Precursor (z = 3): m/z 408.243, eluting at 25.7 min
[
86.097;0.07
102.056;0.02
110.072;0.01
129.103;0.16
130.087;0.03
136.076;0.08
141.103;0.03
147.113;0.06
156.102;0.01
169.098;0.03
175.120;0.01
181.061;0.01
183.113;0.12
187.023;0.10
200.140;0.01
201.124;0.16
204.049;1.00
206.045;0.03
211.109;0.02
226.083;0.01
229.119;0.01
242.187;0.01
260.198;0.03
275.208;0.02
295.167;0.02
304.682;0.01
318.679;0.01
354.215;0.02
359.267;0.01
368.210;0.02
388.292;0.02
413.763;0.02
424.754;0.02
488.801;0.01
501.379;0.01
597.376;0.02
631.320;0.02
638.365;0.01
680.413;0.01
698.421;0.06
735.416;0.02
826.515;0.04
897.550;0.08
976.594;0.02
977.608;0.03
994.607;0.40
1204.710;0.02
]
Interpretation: EVPAKTTHVLK
Confidence in the match: 99%
Modified residues: none; Elemental formula: C55H95N15O16; Monoisotopic mass: 1221.7081 Da; Backbone bonds with an ion: 8 of 10; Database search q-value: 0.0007; Protein match: MICOS complex subunit MIC27 (APOOL, Q6UXV4); Taxon: Homo sapiens; Neutral mass: 1221.707 Da; Order not fixed by the main ion series: E1-V2, T7-H8
Labelled peaks:
86.097 imm L/I
102.056 a1+
110.072 imm H
129.103 y1-H2O+
130.087 y1-NH3+
147.113 y1+
201.124 a2+
211.109 b2-H2O+
229.119 b2+
242.187 y2-H2O+
260.198 y2+
359.267 y3+
413.763 y7++
488.801 y9-H2O++
597.376 y5+
680.413 y6-H2O+
698.421 y6+
826.515 y7+
897.550 y8+
976.594 y9-H2O+
994.607 y9+

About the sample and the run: This one is from Homo sapiens. Conditions of this sample: extract: MHC class I immunoprecipitated peptides. Sample preparation did not include digestion with a protease. Measurements were performed with orbitrap as the instrument.